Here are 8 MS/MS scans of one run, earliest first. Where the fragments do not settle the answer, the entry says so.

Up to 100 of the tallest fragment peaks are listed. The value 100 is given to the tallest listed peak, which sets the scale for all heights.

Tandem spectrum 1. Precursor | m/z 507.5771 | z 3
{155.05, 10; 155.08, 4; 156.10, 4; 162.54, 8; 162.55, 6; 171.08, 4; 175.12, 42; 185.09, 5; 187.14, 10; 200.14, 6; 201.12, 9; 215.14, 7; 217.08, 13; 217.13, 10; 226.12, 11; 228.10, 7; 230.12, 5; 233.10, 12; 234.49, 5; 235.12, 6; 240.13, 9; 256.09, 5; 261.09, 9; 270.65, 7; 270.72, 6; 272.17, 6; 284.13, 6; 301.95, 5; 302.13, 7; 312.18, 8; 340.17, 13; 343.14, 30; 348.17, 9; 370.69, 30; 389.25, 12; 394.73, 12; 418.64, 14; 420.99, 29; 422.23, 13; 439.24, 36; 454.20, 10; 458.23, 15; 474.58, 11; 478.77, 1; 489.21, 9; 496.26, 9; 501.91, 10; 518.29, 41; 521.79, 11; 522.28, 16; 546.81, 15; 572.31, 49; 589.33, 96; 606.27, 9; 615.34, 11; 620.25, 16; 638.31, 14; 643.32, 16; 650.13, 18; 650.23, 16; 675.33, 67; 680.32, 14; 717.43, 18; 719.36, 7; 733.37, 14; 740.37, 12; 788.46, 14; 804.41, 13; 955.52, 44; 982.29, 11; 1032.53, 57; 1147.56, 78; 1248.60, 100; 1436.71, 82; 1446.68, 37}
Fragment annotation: [(175.12, "y1 +R"), (389.25, "y3 +TI"), (518.29, "y4 +E"), (589.33, "y5 +A"), (717.43, "y6 +K"), (788.46, "y7 +A"), (394.73, "y7++"), (1032.53, "y9 +DE"), (1147.56, "y10 +D"), (1248.60, "y11 +T"), (675.33, "y12++ +T"), (572.31, "y5-NH3"), (1446.68, "y13-NH3"), (155.05, "b2-NH3"), (256.09, "b3-NH3"), (501.91, "parent-NH3+++"), (187.14, "internal TI-CO"), (200.14, "internal AK"), (215.14, "internal TI"), (217.08, "internal TD"), (284.13, "internal AET-H2O"), (302.13, "internal AET")]
Best match: GNTTDDEAKAETIR (confidence 99%)
Chemical formula: C60H101N19O27; Protein match: Synapsin-3 (syn3, A0A6P6K4U1); Observed mass: 1519.709 Da

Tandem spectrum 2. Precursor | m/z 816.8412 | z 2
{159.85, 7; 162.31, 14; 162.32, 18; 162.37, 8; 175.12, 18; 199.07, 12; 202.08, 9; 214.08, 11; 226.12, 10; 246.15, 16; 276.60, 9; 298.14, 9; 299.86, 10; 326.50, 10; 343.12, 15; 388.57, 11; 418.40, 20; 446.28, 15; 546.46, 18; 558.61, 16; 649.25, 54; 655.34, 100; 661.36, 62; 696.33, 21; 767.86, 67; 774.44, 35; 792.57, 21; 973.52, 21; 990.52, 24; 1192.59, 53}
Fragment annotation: [(175.12, "y1 +R"), (246.15, "y2 +A"), (446.28, "y4 +SL"), (661.36, "y6 +SQ"), (774.44, "y7 +L"), (990.52, "y9 +SE"), (1192.59, "y11 +SD"), (214.08, "b3-H3PO4"), (343.12, "b4-H3PO4"), (767.86, "parent-H3PO4++")]
Best match: SGS[Phospho]ESDSELSQSLAR (confidence 55%); or S[Phospho]GSESDSELSQSLAR (confidence 40%)
The doubt is over which residue is modified.
Protein match: LysM and putative peptidoglycan-binding domain-containing protein 2 (lysmd2, A0A6P6RDU9); Observed mass: 1631.668 Da

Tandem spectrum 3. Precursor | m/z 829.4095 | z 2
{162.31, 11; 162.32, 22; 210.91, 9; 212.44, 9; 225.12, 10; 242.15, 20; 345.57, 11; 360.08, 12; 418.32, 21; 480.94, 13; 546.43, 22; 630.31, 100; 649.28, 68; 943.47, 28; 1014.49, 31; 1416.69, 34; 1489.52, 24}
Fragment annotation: [(630.31, "y5"), (943.47, "y8 +ALE"), (1014.49, "y9 +A"), (1416.69, "y13"), (242.15, "b2 +IQ"), (225.12, "b2-NH3")]
Best match: IQEMAAAALEPQEEK (confidence 90%)
Chemical formula: C70H116N18O26S; Observed mass: 1656.804 Da

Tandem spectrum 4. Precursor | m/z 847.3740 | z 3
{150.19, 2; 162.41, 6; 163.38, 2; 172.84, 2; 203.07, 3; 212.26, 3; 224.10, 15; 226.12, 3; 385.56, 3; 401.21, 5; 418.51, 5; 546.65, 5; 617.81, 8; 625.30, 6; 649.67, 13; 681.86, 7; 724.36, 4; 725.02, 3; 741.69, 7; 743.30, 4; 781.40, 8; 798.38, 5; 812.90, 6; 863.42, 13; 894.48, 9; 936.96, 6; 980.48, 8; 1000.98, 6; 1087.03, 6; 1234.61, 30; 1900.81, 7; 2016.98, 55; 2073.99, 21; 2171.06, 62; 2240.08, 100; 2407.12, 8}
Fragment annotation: [(401.21, "y3 +PER"), (625.30, "y5 +SH"), (781.40, "y7 +GV"), (894.48, "y8 +L"), (1234.61, "y11 +PQD"), (617.81, "y11++"), (681.86, "y12++ +K"), (812.90, "y14++ +FD"), (863.42, "y15++ +T"), (936.96, "y16++ +F"), (980.48, "y17++ +S"), (2016.98, "y18 +G"), (2073.99, "y19 +G"), (2171.06, "y20 +P"), (724.36, "y20+++"), (203.07, "b2 +SD"), (2240.08, "y21-H3PO4"), (226.12, "internal PQ")]
Best match: SDS[Phospho]PGGSFTFDKPQDLGVSHPER (confidence 95%); or S[Phospho]DSPGGSFTFDKPQDLGVSHPER (confidence 5%)
The doubt is over which residue is modified.
Chemical formula: C106H159N30O41P; Observed mass: 2539.100 Da

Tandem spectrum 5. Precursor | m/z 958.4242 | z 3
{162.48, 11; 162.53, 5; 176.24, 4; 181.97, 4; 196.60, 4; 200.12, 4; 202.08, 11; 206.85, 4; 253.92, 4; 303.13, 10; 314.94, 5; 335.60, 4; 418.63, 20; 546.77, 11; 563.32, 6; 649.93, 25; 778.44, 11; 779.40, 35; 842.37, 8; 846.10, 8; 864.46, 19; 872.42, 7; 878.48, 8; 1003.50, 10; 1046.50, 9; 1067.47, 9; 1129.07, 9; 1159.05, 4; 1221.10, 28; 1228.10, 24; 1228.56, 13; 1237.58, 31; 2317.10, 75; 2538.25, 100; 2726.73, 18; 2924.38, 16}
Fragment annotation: [(563.32, "y4"), (779.40, "y6 +SE"), (878.48, "y7 +V"), (1237.58, "y10 +DDE"), (1046.50, "y18++"), (2317.10, "y20 +PQ"), (1159.05, "y20++"), (202.08, "b2 +SN"), (303.13, "b3 +T")]
Best match: SNTSS[Phospho]PQSQRPADLSDDEVSELFQR (confidence 70%); or SNTS[Phospho]SPQSQRPADLSDDEVSELFQR (confidence 20%)
The doubt is over which residue is modified.
Observed mass: 2872.251 Da

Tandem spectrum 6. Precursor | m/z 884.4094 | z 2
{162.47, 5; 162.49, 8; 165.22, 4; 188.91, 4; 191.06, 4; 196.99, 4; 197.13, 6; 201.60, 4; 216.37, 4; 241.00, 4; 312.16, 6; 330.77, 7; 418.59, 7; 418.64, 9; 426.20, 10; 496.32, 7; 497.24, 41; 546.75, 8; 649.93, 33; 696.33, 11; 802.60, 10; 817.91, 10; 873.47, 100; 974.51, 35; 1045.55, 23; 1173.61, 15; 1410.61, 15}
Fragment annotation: [(873.47, "y7"), (974.51, "y8 +T"), (1045.55, "y9 +A"), (1173.61, "y10 +Q"), (312.16, "b3-H3PO4"), (426.20, "b4-H3PO4"), (497.24, "b5-H3PO4"), (696.33, "b7-H3PO4")]
Best match: [Acetyl]-SIS[Phospho]NAQATPSIQIC[Carbamidomethyl]R (confidence 50%); or [Acetyl]-S[Phospho]ISNAQATPSIQIC[Carbamidomethyl]R (confidence 40%)
The doubt is over which residue is modified.
Protein match: palmitoyl-CoA hydrolase (acot7, A0A6P6PYE1); Observed mass: 1766.804 Da

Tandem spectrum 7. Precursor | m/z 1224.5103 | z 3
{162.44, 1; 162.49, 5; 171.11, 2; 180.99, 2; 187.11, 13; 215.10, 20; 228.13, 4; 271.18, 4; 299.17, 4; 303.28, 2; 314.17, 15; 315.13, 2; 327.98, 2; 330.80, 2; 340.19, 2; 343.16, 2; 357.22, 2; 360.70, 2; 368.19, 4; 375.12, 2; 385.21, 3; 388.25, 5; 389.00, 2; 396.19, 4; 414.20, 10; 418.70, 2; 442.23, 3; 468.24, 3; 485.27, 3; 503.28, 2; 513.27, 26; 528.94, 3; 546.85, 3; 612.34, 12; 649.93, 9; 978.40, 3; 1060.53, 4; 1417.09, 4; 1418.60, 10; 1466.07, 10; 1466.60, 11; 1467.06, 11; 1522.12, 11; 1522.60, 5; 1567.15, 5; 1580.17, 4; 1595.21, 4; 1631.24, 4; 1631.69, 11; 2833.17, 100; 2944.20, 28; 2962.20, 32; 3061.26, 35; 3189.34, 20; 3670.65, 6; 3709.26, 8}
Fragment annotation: [(388.25, "y3 +LQK"), (503.28, "y4 +D"), (1466.07, "y23++"), (215.10, "b2 +DV"), (314.17, "b3 +V"), (385.21, "b4 +A"), (442.23, "b5 +G"), (513.27, "b6 +A"), (612.34, "b7 +V"), (485.27, "y4-H2O"), (2833.17, "y23-H3PO4"), (1417.09, "y23-H3PO4++"), (2962.20, "y24-H3PO4"), (3061.26, "y25-H3PO4"), (3189.34, "y27-H3PO4"), (187.11, "a2"), (171.11, "internal VA"), (228.13, "internal VAG"), (299.17, "internal VAGA")]
Best match: DVVAGAVEPTDEEC[Carbamidomethyl]EWQS[Phospho]DREEEDLAEDLQK (confidence 70%); or DVVAGAVEPT[Phospho]DEEC[Carbamidomethyl]EWQSDREEEDLAEDLQK (confidence 20%)
The doubt is over which residue is modified.
Protein match: Nucleosome assembly protein 1-like 4 isoform X1 (LOC113043583, A0A6P6JGU0); Observed mass: 3670.509 Da

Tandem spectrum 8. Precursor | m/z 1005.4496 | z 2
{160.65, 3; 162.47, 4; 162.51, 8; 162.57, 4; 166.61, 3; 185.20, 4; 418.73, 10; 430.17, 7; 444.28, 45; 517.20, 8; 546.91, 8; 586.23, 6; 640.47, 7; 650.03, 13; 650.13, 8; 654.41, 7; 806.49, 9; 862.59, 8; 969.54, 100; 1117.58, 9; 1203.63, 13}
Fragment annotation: [(444.28, "y4"), (654.41, "y6 +PI"), (969.54, "y9 +PMS"), (1203.63, "y11 +SF")]
Best match: SSSFGS[Phospho]SSSFPMSPIPSIK (confidence 15%); or S[Phospho]SSFGSSSSFPMSPIPSIK (confidence 10%); or SSS[Phospho]FGSSSSFPMSPIPSIK (confidence 10%); or SS[Phospho]SFGSSSSFPMSPIPSIK (confidence 10%)
The doubt is over which residue is modified.
Observed mass: 2008.885 Da

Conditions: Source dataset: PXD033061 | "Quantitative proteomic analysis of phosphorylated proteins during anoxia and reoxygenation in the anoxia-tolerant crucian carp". Sample origin: Carassius carassius. Sample details: material: brain; extract: phosphopeptides (TiO2 enrichment). Protease used: trypsin. For these measurements the instrument was Q Exactive.